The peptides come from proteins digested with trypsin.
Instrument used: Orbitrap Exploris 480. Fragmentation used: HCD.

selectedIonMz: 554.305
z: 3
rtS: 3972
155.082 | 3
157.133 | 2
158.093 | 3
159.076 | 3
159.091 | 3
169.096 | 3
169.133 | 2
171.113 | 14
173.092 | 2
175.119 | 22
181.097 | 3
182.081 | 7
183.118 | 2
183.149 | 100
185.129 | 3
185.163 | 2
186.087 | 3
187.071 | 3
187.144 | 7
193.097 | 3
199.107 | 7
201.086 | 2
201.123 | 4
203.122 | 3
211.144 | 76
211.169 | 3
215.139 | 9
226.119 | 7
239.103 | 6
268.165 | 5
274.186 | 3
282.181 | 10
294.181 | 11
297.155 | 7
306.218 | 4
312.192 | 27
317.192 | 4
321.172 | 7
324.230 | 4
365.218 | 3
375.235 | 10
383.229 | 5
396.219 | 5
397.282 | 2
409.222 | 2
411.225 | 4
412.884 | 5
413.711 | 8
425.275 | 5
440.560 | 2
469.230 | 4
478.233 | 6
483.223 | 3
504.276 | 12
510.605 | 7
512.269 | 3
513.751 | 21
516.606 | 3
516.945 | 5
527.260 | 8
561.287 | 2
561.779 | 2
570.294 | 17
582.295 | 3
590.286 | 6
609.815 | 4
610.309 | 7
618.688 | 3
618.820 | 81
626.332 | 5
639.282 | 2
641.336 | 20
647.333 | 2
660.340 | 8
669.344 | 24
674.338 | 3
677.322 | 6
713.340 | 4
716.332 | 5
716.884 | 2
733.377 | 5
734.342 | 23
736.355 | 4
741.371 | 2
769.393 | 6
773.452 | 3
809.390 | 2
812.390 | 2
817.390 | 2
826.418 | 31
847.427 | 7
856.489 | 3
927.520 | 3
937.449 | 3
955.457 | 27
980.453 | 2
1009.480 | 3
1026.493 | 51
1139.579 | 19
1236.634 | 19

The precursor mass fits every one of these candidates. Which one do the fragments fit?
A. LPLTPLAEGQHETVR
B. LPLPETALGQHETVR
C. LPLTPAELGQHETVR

Answer: A
b and y ion matches: 21 for A, 12 for B and 17 for C.

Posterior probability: 99%
Peaks accounted for:
157.133 internal LA-28
158.093 y1-17
159.076 internal EG-28
171.113 internal TP-28
173.092 internal AE-28
175.119 y1
181.097 internal TP-18
183.149 a2
185.129 internal LA
186.087 internal GQ
187.071 internal EG
187.144 internal LT-28
199.107 internal TP
201.086 internal AE
201.123 internal TV
211.144 b2
215.139 internal LT
274.186 y2
282.181 internal PLA
294.181 internal PLT-18
306.218 b3-18
312.192 internal PLT
321.172 y5^2+
324.230 b3
375.235 y3
383.229 internal TPLA
397.282 a4
411.225 internal PLAE
413.711 y7^2+
425.275 b4
469.230 y8-18^2+
478.233 y8^2+
504.276 y4
513.751 y9^2+
561.287 y10-18^2+
561.779 y10-17^2+
570.294 y10^2+
609.815 y11-18^2+
610.309 y11-17^2+
618.820 y11^2+
641.336 y5
660.340 y12-18^2+
669.344 y12^2+
716.884 y13-18^2+
769.393 y6
809.390 y7-17
826.418 y7
937.449 y8-18
955.457 y8
1026.493 y9
1139.579 y10
1236.634 y11